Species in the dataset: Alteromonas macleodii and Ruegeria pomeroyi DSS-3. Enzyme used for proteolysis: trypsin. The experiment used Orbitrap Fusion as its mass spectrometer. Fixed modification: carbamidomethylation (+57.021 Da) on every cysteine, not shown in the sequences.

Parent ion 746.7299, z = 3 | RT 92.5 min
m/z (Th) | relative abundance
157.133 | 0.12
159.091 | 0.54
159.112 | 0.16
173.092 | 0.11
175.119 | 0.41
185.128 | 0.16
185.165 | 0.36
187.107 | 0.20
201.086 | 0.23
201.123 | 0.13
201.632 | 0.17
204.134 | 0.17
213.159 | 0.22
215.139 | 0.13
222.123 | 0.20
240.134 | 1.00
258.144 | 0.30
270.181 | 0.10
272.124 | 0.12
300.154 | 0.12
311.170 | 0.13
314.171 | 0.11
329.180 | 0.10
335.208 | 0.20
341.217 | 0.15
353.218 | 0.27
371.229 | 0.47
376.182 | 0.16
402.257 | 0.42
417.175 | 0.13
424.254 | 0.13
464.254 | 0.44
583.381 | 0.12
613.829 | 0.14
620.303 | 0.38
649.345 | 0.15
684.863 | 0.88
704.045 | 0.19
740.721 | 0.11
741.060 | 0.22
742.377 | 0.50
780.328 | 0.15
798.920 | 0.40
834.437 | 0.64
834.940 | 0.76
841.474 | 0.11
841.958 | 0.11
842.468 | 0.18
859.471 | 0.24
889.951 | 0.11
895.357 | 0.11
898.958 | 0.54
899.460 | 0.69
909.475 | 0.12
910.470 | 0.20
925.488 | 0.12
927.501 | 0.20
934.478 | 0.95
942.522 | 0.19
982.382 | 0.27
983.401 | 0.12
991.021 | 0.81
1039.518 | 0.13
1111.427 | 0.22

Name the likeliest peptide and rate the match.
EKLAEAIDAAGIEPELADARR
ID confidence: confident, 99%
Alternatives: -

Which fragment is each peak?
internal LA-CO (157.133); internal AE-CO (173.092); y1 (175.119); internal LA (185.128); internal AE (201.086); y3^2 (201.632); b2-H2O (240.134); b2 (258.144); internal AEA (272.124); internal AID (300.154); internal LAE (314.171); b3-H2O (353.218); b3 (371.229); y3 (402.257); b4-H2O (424.254); y8^2 (464.254); y11^2 (613.829); y12^2 (649.345); y13^2 (684.863); precursor-H2O^3 (740.721); precursor-NH3^3 (741.060); y14^2 (742.377); y15^2 (798.920); y16^2 (834.437); y16^2 isotope (834.940); y17-H2O^2 (889.951); y17^2 (898.958); y17^2 isotope (899.460); y8-NH3 (910.470); y8 (927.501); y18^2 (934.478); y19^2 (991.021); y9-NH3 (1039.518)
Looks chimeric with: KLVEISGNTWESDCPFGDGK, charge 3, m/z 747.01; its peaks: y2 (204.134); y4 (376.182); b5 (583.381); y6 (620.303); y7 (780.328); b8 (841.474); y8 (895.357); b9 (942.522)